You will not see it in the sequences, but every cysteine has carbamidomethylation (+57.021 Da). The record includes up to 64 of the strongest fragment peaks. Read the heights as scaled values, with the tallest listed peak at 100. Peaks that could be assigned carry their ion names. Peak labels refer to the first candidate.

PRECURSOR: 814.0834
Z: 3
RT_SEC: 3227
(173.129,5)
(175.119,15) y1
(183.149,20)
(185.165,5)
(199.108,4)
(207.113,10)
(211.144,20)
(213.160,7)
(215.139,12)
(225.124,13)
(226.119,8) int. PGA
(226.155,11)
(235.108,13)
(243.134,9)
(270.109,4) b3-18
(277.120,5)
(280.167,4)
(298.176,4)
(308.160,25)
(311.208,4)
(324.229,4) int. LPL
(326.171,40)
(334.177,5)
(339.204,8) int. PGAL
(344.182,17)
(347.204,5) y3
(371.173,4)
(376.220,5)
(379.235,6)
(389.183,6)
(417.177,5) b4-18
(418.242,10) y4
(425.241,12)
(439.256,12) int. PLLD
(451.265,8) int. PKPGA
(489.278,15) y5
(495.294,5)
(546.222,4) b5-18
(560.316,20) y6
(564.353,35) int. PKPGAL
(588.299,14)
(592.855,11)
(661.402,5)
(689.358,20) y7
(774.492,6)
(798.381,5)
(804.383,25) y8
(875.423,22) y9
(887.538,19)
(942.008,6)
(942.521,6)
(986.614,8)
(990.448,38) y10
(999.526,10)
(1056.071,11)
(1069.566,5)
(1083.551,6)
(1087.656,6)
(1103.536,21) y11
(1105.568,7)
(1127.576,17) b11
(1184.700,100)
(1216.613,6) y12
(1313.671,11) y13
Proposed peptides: {"EGTFEPKPGALPLLDADEAAATAR": "very strong, 99%"}
Modified residues: none | Chemical formula: C107H170N28O37 | Calculated mass: 2439.2282 Da | Explained intensity: 39% | Backbone bonds with an ion: 12 of 23 | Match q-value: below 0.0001 | Observed mass: 2439.228 Da | Residues whose order the peaks leave open: E1-L11, T22-A23

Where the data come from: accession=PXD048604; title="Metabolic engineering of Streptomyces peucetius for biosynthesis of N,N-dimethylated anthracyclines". Species of origin: Streptomyces peucetius subsp. caesius. Cleavage enzyme: trypsin. Fragment spectra were generated by HCD and measured on Q Exactive HF.